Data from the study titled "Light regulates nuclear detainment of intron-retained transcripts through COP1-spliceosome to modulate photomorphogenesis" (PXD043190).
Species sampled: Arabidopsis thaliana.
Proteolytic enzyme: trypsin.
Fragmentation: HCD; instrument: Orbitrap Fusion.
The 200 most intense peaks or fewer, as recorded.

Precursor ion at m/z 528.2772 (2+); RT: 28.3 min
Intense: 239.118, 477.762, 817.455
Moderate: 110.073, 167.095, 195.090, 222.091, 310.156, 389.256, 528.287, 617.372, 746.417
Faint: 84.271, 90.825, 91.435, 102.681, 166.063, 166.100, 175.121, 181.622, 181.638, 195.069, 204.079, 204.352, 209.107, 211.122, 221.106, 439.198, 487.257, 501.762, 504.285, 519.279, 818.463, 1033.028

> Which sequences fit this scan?
THAELDLTR
Assignment confidence: 99%
Could also be: nothing close

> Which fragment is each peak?
110.07	imm H
175.12	y1+
209.11	HA internal
211.12	a2+
221.11	b2-H2O+
239.12	b2+
310.16	b3+
389.26	y3+
439.20	b4+
477.76	y8++
487.26	y4-NH3+
504.29	y4+
519.28	p-H2O++
528.29	p++
617.37	y5+
746.42	y6+
817.46	y7+
818.46	y7+ iso1